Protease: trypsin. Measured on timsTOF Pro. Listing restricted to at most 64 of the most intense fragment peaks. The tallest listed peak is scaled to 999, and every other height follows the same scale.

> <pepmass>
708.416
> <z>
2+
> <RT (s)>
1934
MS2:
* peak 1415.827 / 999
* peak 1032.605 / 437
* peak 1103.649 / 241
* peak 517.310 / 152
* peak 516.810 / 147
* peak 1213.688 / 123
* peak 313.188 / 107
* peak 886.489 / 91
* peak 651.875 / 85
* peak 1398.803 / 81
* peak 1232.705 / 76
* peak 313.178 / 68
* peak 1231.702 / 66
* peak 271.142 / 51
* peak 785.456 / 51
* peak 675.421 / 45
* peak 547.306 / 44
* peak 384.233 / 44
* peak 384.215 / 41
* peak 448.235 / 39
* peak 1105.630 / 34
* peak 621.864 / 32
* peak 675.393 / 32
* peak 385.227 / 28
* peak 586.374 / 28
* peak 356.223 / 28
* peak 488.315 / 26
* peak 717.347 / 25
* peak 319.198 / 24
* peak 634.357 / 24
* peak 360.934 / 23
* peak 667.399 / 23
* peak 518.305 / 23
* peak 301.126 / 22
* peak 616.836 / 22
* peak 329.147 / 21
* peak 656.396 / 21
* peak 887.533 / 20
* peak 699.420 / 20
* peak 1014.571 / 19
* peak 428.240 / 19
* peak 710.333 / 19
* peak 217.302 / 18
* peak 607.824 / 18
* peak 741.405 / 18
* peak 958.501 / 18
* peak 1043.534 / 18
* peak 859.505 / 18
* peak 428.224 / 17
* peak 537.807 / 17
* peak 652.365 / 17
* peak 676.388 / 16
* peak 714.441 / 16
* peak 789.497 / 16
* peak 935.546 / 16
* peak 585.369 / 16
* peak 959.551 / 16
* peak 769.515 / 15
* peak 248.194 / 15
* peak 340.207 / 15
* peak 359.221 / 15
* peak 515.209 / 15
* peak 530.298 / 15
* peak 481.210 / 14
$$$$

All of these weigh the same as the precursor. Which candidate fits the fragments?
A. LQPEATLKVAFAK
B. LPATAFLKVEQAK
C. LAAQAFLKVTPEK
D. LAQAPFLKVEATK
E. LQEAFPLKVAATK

LAQAPFLKVEATK, listed as D. The b and y ion matches total 1 for A, 2 for B, 4 for C, 11 for D and 2 for E.

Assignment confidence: secure, 99%
Identified fragments: 271.142: internal AQA | 313.188: b_3 | 319.198: y_3 | 448.235: y_4 | 516.810: y_9²⁺ | 517.310: y_9²⁺ iso1 | 547.306: y_5 | 651.875: y_12²⁺ | 675.393: y_6 | 699.420: prec-H2O²⁺ | 935.546: y_8 | 1032.605: y_9 | 1103.649: y_10 | 1213.688: y_11-H2O | 1231.702: y_11 | 1232.705: y_11 iso1 | 1415.827: prec